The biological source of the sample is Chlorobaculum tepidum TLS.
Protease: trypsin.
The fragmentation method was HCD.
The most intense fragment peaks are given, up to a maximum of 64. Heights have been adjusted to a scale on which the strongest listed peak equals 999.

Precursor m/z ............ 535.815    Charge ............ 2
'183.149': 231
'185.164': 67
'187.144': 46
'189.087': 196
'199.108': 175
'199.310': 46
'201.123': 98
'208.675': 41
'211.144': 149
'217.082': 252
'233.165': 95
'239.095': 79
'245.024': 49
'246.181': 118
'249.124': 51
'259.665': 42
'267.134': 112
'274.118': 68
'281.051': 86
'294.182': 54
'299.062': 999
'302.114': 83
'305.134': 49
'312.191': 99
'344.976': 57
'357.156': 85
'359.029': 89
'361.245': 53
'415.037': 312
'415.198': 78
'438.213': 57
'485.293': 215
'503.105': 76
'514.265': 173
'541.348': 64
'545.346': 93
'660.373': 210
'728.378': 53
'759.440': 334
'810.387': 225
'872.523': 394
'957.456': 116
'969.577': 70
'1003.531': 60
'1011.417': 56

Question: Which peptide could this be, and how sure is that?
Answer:
  TPLVDWIVK [almost certain, 99%]

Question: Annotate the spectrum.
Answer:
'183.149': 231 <unassigned>
'185.164': 67 <unassigned>
'187.144': 46 <unassigned>
'189.087': 196 <unassigned>
'199.108': 175 <b2>
'199.310': 46 <unassigned>
'201.123': 98 <unassigned>
'208.675': 41 <unassigned>
'211.144': 149 <unassigned>
'217.082': 252 <unassigned>
'233.165': 95 <unassigned>
'239.095': 79 <unassigned>
'245.024': 49 <unassigned>
'246.181': 118 <y2>
'249.124': 51 <unassigned>
'259.665': 42 <unassigned>
'267.134': 112 <unassigned>
'274.118': 68 <unassigned>
'281.051': 86 <unassigned>
'294.182': 54 <b3-H2O>
'299.062': 999 <unassigned>
'302.114': 83 <unassigned>
'305.134': 49 <unassigned>
'312.191': 99 <b3>
'344.976': 57 <unassigned>
'357.156': 85 <unassigned>
'359.029': 89 <unassigned>
'361.245': 53 <unassigned>
'415.037': 312 <unassigned>
'415.198': 78 <int. DWI>
'438.213': 57 <unassigned>
'485.293': 215 <y8^2>
'503.105': 76 <unassigned>
'514.265': 173 <int. LVDW>
'541.348': 64 <unassigned>
'545.346': 93 <y4>
'660.373': 210 <y5>
'728.378': 53 <unassigned>
'759.440': 334 <y6>
'810.387': 225 <unassigned>
'872.523': 394 <y7>
'957.456': 116 <unassigned>
'969.577': 70 <y8>
'1003.531': 60 <unassigned>
'1011.417': 56 <unassigned>

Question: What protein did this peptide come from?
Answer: Tetraacyldisaccharide 4'-kinase (lpxK, Q8KBV6), residues 56 to 64.

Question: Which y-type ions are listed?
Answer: y2, y4, y5, y6, y7 and y8.

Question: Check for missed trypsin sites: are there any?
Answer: No, none.